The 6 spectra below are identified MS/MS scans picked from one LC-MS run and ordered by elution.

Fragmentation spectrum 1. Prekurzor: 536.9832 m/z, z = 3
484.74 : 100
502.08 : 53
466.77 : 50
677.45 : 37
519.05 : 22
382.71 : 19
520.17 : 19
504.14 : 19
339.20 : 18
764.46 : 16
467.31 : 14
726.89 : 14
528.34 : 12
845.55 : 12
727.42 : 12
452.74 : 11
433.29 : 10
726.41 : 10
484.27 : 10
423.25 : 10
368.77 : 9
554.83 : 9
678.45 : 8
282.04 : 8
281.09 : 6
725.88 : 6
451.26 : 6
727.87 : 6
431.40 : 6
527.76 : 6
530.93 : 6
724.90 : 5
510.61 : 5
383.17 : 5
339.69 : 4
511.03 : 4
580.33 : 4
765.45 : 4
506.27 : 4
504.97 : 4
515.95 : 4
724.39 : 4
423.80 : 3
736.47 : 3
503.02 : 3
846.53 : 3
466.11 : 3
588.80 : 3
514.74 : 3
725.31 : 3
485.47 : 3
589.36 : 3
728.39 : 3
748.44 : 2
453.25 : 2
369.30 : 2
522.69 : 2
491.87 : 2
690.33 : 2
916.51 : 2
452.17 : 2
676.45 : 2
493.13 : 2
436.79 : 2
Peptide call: [TMTpro]-QPPHPAPEK[TMTpro]
ID confidence: confident, 99%
PTMs: a TMTpro tag on the N-terminus and a TMTpro tag on K9; Theoretical neutral mass: 1607.9281 Da; Cleavages seen: 6 of 8; Protein: D-alanyl-D-alanine carboxypeptidase (KY5_6636, A0A291QJL3); Neutral mass: 1607.928 Da
Assigned peaks: 502.08: a2, 466.77: b6^2, 677.45: y3, 382.71: b4^2, 339.20: y3^2, 764.46: b4, 845.55: y5, 433.29: b1, 423.25: y5^2, 678.45: y3 13C, 451.26: y1, 431.40: b5^2, 765.45: b4 13C, 846.53: y5 13C, 748.44: y4, 491.87: y6^2, 452.17: y1 13C

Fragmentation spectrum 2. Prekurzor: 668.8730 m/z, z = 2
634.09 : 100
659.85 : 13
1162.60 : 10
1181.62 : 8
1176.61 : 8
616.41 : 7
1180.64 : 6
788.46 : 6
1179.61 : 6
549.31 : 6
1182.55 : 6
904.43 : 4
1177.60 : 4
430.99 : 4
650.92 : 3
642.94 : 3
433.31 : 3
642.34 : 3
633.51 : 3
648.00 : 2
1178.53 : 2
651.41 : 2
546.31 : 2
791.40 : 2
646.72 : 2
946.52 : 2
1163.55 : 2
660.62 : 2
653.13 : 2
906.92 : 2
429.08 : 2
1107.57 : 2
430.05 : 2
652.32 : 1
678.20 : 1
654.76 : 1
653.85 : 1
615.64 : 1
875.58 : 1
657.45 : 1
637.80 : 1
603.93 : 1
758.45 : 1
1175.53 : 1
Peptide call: [TMTpro]-QLIESATDR
ID confidence: confident, 99%
PTMs: a TMTpro tag on the N-terminus; Theoretical neutral mass: 1335.7319 Da; Cleavages seen: 5 of 8; Protein: SalK (KY5_6336c, A0A291QIP6); Neutral mass: 1335.731 Da
Assigned peaks: 659.85: p-H2O^2, 1162.60: b8, 788.46: b4, 549.31: y5, 904.43: y8, 433.31: b1, 642.34: b3-NH3, 546.31: b2, 791.40: y7, 946.52: b6, 1163.55: b8 13C

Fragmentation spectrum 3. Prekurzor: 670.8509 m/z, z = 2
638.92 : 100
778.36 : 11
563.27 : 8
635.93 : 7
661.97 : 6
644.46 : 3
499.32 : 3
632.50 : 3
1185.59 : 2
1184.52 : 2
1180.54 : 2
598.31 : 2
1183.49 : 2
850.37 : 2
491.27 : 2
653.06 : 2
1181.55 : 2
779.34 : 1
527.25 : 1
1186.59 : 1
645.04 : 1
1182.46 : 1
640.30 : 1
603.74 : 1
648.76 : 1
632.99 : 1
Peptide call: [TMTpro]-WTADQM[Oxidation]LR
ID confidence: fairly confident, 90%
PTMs: a TMTpro tag on the N-terminus and oxidation on M6; Theoretical neutral mass: 1339.6879 Da; Cleavages seen: 1 of 7; Neutral mass: 1339.687 Da
Assigned peaks: 778.36: b4, 563.27: y4, 661.97: p-H2O^2, 779.34: b4 13C

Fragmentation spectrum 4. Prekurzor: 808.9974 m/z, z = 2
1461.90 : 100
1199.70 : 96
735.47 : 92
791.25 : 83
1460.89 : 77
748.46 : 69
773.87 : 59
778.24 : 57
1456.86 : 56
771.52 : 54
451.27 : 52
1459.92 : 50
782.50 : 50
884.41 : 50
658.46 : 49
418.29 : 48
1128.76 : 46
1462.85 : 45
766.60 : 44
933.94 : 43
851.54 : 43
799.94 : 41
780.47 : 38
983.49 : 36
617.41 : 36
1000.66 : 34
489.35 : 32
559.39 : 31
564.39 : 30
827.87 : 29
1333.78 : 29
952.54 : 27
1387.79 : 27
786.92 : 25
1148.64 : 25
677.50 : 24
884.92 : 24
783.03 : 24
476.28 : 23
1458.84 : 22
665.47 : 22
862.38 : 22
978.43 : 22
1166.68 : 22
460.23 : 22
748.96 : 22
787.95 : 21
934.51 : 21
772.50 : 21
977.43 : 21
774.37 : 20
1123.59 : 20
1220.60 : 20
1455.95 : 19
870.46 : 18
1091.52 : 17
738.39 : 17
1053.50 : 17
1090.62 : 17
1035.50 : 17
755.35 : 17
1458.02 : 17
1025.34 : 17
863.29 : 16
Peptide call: [TMTpro]-LAGAYATTLK[TMTpro]
ID confidence: confident, 99%
PTMs: a TMTpro tag on the N-terminus and a TMTpro tag on K10; Theoretical neutral mass: 1615.9794 Da; Cleavages seen: 8 of 9; Neutral mass: 1615.980 Da
Assigned peaks: 1199.70: y9, 451.27: y1, 418.29: b1, 1128.76: y8, 766.60: y4, 851.54: b6, 799.94: p-H2O^2, 780.47: b5, 617.41: b4, 1000.66: y6, 489.35: b2, 564.39: y2, 952.54: b7, 1148.64: b9-H2O, 665.47: y3, 1166.68: b9, 934.51: b7-H2O, 1035.50: b8-H2O

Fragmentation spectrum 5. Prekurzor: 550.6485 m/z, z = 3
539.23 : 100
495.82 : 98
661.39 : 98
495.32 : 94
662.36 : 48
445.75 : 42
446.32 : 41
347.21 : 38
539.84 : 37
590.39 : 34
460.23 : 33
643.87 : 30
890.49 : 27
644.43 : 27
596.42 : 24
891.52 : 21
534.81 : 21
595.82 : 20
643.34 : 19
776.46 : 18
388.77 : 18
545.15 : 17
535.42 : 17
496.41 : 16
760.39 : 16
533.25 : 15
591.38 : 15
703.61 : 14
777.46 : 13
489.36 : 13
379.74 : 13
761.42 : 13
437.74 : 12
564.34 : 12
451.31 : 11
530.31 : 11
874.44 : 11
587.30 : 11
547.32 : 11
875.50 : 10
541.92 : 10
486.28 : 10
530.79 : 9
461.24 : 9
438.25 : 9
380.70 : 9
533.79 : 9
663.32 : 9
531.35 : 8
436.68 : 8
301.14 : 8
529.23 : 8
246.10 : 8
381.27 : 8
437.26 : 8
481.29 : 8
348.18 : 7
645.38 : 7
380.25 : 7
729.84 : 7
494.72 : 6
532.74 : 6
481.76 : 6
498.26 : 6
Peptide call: [TMTpro]-IATWNVNSITAR
ID confidence: confident, 99%
PTMs: a TMTpro tag on the N-terminus; Theoretical neutral mass: 1648.9221 Da; Cleavages seen: 9 of 11; Protein: Exodeoxyribonuclease III (KY5_6655, A0A291QJP9); Neutral mass: 1648.924 Da
Assigned peaks: 661.39: y6, 495.32: b6^2, 662.36: y6 13C, 347.21: y3, 590.39: b3, 460.23: y4, 890.49: b5, 595.82: b8^2, 643.34: b9-H2O^2 or y6-H2O, 776.46: b4, 760.39: y7, 591.38: b3 13C, 489.36: b2, 437.74: y8^2, 530.31: y5-NH3, 874.44: y8, 547.32: y5, 486.28: b6-H2O^2, 530.79: y9^2, 461.24: y4 13C, 529.23: y5-H2O, 246.10: y2

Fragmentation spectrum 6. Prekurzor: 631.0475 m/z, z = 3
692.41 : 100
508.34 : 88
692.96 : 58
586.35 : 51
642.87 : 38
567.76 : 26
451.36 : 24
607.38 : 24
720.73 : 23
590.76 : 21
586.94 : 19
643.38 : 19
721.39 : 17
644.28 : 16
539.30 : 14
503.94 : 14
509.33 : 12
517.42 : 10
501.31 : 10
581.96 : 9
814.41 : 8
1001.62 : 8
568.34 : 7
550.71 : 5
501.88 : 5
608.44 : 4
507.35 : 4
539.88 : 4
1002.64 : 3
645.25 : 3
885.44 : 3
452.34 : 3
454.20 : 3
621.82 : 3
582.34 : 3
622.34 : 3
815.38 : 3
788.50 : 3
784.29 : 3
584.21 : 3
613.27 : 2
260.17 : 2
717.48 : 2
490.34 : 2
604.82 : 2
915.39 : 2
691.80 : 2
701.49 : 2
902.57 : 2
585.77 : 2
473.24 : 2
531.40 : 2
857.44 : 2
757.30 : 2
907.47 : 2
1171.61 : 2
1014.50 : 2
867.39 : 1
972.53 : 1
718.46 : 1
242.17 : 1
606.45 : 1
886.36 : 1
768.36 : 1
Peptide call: [TMTpro]-VIPGWDQALVGK[TMTpro]
ID confidence: confident, 99%
PTMs: a TMTpro tag on the N-terminus and a TMTpro tag on K12; Theoretical neutral mass: 1890.1224 Da; Cleavages seen: 5 of 11; Protein: peptidylprolyl isomerase (KY5_1441c, A0A291Q428); Neutral mass: 1890.121 Da
Assigned peaks: 692.41: b10^2, 508.34: y2, 586.35: b8^2, 642.87: b9^2, 451.36: y1, 607.38: y3, 721.39: b11^2, 509.33: y2 13C, 517.42: b2, 608.44: y3 13C, 452.34: y1 13C, 490.34: y2-H2O

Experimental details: Sample from Streptomyces formicae. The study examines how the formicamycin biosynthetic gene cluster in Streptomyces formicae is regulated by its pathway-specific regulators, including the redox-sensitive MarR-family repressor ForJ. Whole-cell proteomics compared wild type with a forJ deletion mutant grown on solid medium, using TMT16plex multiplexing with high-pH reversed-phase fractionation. Recorded for this sample: material: whole-cell biomass; medium: SFM agar; time: 5 days growth. Digestion protease: trypsin. How were the spectra acquired? On Orbitrap Eclipse, using CID. Fragment masses are of low resolution, good to about 0.5 m/z.